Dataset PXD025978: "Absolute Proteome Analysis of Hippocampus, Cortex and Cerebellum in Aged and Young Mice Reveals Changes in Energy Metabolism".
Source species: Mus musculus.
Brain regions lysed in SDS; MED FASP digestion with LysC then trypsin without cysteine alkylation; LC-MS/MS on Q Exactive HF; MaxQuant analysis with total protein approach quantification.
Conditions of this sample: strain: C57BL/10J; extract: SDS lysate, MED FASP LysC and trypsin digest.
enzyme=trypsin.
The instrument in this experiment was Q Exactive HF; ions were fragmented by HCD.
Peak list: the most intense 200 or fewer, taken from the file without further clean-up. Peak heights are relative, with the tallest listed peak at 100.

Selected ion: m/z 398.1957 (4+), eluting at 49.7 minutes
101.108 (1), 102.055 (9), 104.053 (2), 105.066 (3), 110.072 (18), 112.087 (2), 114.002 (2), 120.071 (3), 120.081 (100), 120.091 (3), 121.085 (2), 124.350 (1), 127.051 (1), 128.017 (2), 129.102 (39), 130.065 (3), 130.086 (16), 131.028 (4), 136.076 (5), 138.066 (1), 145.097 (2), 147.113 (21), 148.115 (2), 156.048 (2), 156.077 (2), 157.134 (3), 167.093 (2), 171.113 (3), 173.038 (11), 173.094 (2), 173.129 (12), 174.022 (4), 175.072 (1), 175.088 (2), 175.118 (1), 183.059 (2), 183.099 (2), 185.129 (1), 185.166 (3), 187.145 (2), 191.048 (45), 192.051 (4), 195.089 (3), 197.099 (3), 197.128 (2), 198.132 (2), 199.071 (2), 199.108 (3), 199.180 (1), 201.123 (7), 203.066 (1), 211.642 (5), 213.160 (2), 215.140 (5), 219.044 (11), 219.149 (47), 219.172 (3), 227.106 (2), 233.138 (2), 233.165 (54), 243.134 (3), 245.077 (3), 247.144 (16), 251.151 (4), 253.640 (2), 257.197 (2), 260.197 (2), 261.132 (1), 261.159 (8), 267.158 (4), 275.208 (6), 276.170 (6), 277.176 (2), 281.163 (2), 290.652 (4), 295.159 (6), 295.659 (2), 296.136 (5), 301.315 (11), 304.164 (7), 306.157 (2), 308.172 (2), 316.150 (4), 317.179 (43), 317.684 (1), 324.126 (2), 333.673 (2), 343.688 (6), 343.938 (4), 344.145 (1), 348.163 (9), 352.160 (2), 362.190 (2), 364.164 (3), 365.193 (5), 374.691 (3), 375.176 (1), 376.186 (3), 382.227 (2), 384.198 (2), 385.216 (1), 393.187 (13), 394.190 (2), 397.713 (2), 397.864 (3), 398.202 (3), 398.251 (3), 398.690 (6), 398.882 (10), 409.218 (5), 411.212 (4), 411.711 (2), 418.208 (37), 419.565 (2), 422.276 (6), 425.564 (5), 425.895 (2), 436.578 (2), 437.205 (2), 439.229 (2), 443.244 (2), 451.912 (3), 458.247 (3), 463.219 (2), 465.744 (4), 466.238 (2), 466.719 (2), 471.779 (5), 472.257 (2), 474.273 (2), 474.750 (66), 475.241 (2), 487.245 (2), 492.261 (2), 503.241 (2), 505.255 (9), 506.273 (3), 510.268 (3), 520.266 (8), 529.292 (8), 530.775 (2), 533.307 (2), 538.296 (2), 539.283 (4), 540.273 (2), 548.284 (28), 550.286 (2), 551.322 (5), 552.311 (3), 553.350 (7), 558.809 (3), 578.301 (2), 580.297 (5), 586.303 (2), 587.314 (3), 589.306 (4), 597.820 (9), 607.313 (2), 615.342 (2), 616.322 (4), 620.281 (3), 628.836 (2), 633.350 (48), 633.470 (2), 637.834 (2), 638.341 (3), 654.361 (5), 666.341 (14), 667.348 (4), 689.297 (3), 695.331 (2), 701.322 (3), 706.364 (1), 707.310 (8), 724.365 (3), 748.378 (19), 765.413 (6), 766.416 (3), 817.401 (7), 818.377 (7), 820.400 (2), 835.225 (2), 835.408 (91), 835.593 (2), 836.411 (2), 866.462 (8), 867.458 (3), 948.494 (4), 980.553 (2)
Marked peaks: imm. F at 120.081 | a2 at 191.048 | y1-H2O at 129.102 | y1 at 147.113 | imm. H at 110.072 | y1-NH3 at 130.086 | y5 at 666.341 | int(PTGH) at 393.187 | b2 at 219.044 | imm. E at 102.055 | y7 at 866.462 | y2 at 275.208 | y6 at 765.413 | y3 at 422.276 | y12++++ at 343.688 | y4 at 551.322 | y3++ at 211.642 | int(TGH) at 296.136 | int(TGHL) at 409.218 | y11+++ at 425.564 | y4-H2O++ at 267.158 | y12++++ isotope at 343.938 | int(TVD) at 316.150 | a2 isotope at 192.051 | y5 isotope at 667.348 | y6 isotope at 766.416 | int(PTGHL) at 506.273 | y10++ at 587.314 | y9++ at 558.809 | y11++ isotope at 638.341 | y7 isotope at 867.458 | int(GHL) at 308.172 | y4-H2O at 533.307 | y11-H2O++ at 628.836 | y2-H2O at 257.197 | y5++ at 333.673 | y11+++ isotope at 425.895 | y11++ at 637.834 | int(PTGH) isotope at 394.190 | imm. F isotope at 121.085 | y1 isotope at 148.115 | imm. K at 101.108 | int(VDE) at 344.145
Proposed sequence: DCPTGHLTVDEFKK, very high, 99%
Formula: C69H108N18O23S
Mass error: -1.2 ppm
Matched intensity: 31%
Cleavages seen: 11 of 13